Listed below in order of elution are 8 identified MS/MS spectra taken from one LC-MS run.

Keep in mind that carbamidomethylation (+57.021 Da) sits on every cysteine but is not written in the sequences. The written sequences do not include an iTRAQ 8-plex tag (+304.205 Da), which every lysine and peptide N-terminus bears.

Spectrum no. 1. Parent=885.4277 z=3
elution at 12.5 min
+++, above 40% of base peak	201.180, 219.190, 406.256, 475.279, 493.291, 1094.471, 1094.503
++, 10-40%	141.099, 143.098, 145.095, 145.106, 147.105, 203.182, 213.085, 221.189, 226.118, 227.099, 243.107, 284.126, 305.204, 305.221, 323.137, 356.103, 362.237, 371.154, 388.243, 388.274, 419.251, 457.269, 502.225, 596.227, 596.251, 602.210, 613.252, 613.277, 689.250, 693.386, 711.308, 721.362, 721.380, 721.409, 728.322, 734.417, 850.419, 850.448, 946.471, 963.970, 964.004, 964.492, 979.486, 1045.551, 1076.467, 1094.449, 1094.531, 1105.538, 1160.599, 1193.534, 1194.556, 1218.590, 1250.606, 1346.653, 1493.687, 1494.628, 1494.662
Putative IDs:
1. TSPMEEDVGEDKPDASNQP 0.99
PTMs: only the fixed ones
Monoisotopic mass: 2653.2639 Da
Mass error: -1.0 ppm
Share of listed intensity explained: 41%
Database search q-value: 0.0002
Interpreted peaks:
mz,ion
493.29,b2
1094.50,b7
475.28,b2-H2O
406.26,b1
226.12,y2-H2O
963.97,b12(2+)
850.42,b5
721.38,b4
613.25,y6-H2O
602.21,internal-PMEED
227.10,y2-NH3
979.49,b6
728.32,y7
371.15,internal-PDAS
1076.47,b7-H2O
1494.66,b11
1160.60,y8
711.31,y7-NH3
1250.61,b9
693.39,a4
1105.54,b15(2+)

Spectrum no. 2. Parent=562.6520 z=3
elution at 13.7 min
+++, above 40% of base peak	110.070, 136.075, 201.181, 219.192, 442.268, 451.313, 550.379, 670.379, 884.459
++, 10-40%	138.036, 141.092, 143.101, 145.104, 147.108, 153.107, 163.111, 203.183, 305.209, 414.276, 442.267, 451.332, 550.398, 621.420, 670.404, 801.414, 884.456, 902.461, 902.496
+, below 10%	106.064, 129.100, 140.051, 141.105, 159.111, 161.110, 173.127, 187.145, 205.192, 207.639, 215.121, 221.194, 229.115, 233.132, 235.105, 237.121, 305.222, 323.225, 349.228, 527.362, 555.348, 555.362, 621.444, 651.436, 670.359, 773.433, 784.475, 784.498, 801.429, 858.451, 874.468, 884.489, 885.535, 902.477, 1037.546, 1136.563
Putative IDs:
1. HLDMTYAVK 0.99
PTMs: only the fixed ones
Monoisotopic mass: 1684.9432 Da
Mass error: -5.3 ppm
Share of listed intensity explained: 52%
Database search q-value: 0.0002
Interpreted peaks:
mz,ion
451.31,y1
670.38,b3
550.38,y2
442.27,b1
136.08,immonium Y
884.46,b5-H2O
110.07,immonium H
621.42,y3
305.21,tag ion
414.28,a1
801.43,b4
555.36,b2
784.50,y4
235.11,internal-YA
229.12,internal-LD
902.48,b5
527.36,a2
874.47,a5
1136.56,b7
885.54,y5

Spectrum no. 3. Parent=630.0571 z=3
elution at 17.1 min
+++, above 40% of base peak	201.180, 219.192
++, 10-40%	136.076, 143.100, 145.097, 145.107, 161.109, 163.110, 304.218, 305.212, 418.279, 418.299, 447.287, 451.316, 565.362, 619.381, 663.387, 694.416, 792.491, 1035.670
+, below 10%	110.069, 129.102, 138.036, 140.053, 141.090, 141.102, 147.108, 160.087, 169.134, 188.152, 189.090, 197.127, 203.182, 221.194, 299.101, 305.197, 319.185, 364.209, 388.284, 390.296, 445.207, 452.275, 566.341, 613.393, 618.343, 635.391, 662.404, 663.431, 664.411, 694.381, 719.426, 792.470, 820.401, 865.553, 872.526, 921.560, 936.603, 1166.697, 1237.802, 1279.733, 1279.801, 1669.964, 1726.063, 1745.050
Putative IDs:
1. LFEVKPDK 0.99
PTMs: only the fixed ones
Monoisotopic mass: 1887.1598 Da
Mass error: -5.4 ppm
Share of listed intensity explained: 24%
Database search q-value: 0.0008
Interpreted peaks:
mz,ion
663.39,y3
451.32,y1
418.30,b1
694.42,b3
305.21,tag ion
565.36,b2
719.43,b7(2+)
613.39,b5(2+)
390.30,a1
662.40,y6(2+)
566.34,y2

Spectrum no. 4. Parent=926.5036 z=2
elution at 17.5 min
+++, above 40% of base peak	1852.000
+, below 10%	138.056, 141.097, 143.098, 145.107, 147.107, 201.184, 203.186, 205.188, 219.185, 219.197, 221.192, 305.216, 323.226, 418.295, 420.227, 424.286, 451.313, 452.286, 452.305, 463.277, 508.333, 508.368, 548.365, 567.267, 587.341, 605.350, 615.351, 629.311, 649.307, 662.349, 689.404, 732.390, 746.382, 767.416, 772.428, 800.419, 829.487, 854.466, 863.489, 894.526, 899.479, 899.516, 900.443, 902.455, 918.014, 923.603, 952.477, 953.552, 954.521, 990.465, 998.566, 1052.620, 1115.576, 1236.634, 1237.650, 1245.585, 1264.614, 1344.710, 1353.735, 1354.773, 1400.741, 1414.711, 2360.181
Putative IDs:
1. FYGQVVSGSDGK 0.99
PTMs: only the fixed ones
Monoisotopic mass: 1850.9988 Da
Mass error: -3.3 ppm
Share of listed intensity explained: 54%
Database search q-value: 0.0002
Source protein: Alpha-1,4 glucan phosphorylase (Ahy_A10g047551, A0A445B2U3)
Interpreted peaks:
mz,ion
1852.00,precursor
508.33,y2
998.57,b6
800.42,b4
899.48,b5
854.47,y6
452.29,b1
1400.74,y11
451.31,y1
1237.65,y10
424.29,a1
772.43,a4
587.34,a2
615.35,b2
605.35,y3-H2O
767.42,y5

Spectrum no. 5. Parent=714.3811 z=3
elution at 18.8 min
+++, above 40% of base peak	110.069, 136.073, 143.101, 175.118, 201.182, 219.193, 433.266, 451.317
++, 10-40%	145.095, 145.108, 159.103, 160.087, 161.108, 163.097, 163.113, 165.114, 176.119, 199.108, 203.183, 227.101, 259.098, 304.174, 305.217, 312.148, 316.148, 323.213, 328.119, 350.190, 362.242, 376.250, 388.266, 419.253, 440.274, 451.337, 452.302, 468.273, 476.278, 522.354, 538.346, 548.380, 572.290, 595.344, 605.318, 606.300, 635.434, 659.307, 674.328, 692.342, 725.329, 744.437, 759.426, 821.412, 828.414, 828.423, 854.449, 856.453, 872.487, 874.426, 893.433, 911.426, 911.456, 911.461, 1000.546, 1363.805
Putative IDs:
1. QHEETVLQQGTGLAGIR 0.90
PTMs: only the fixed ones
Monoisotopic mass: 2140.1543 Da
Mass error: -15.3 ppm
Share of listed intensity explained: 18%
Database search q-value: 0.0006
Interpreted peaks:
mz,ion
110.07,immonium H
433.27,b1
175.12,y1
744.44,y8
911.46,b5-H2O
828.41,b4
1000.55,y10
350.19,b3(2+)
872.49,y9
854.45,b13-H2O(2+)

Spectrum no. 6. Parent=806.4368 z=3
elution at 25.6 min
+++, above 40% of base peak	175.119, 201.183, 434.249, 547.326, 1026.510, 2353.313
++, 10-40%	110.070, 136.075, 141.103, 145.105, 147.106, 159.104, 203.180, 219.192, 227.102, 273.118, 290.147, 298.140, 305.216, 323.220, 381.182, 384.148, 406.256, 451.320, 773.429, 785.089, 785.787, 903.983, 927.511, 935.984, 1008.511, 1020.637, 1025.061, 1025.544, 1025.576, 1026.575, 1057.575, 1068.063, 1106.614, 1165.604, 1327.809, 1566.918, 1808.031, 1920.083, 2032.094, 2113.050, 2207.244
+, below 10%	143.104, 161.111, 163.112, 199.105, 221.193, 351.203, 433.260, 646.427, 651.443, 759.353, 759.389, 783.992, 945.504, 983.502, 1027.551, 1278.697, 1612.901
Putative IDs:
1. ELPEATILRPAVM[+15.9949]VGTEDR 0.90
PTMs: oxidation on M13
Monoisotopic mass: 2416.2939 Da
Mass error: -2.2 ppm
Share of listed intensity explained: 30%
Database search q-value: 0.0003
Source protein: NAD-dependent epimerase/dehydratase domain-containing protein (Ahy_B02g058827, A0A445AFH3)
Interpreted peaks:
mz,ion
434.25,b1
175.12,y1
1026.51,y10-CH4SO
290.15,y2
903.98,y17-CH4SO(2+)
1327.81,b9
406.26,a1
935.98,y17(2+)
927.51,b6-H2O
773.43,b4
298.14,internal-PEA
273.12,y2-NH3
945.50,b6

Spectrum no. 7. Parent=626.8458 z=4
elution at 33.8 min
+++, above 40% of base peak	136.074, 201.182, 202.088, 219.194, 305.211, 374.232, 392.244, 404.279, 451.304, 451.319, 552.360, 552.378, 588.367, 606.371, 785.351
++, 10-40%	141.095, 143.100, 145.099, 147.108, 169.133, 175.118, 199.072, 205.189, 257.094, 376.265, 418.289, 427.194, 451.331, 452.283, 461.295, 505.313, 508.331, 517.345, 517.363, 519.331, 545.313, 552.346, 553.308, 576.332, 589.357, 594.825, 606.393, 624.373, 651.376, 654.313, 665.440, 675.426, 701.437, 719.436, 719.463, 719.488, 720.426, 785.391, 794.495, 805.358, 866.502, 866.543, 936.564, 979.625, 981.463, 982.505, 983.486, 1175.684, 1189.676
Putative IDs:
1. SLTIFIEDNQTGSEITK 0.99
PTMs: only the fixed ones
Monoisotopic mass: 2503.3631 Da
Mass error: -3.6 ppm
Share of listed intensity explained: 26%
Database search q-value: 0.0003
Source protein: PITH domain-containing protein (Ahy_A09g044134, A0A445BJK4)
Interpreted peaks:
mz,ion
451.32,y1
606.37,b3
588.37,b3-H2O
552.36,y2
305.21,tag ion
392.24,b1
866.54,b5
665.44,y3
701.44,b4-H2O
979.63,b6
719.46,b4
794.50,y4

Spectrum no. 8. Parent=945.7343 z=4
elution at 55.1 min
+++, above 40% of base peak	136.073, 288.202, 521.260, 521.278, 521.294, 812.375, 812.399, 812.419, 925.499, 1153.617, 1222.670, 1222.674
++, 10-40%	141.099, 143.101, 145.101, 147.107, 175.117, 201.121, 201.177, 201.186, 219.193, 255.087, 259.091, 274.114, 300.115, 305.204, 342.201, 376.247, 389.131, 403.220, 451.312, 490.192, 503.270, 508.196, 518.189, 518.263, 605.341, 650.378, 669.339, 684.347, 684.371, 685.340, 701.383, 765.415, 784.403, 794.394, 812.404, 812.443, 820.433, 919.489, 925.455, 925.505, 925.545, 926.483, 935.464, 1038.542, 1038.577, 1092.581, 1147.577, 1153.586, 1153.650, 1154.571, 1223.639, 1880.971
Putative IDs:
1. TDYQLIDISEDGFVSLLTENGNTKDDLR 0.90
PTMs: only the fixed ones
Monoisotopic mass: 3778.9363 Da
Mass error: -7.4 ppm
Share of listed intensity explained: 30%
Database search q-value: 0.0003
Interpreted peaks:
mz,ion
288.20,y2
136.07,immonium Y
521.29,b2
925.50,b5
1153.62,b7
1222.67,y8
684.35,b3
1038.58,b6
175.12,y1
794.39,b4-H2O
812.40,b4
518.26,y4
503.27,b2-H2O
389.13,internal-SEDG
342.20,internal-LID

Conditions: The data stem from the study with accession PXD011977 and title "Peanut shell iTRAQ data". The specimen is from Arachis hypogaea. The sample: run type: fraction series; material: shell; extract: high-pH reversed-phase peptide fraction; itraq channels: mixed treatment conditions. Enzyme: trypsin. For these measurements the instrument was TripleTOF 5600.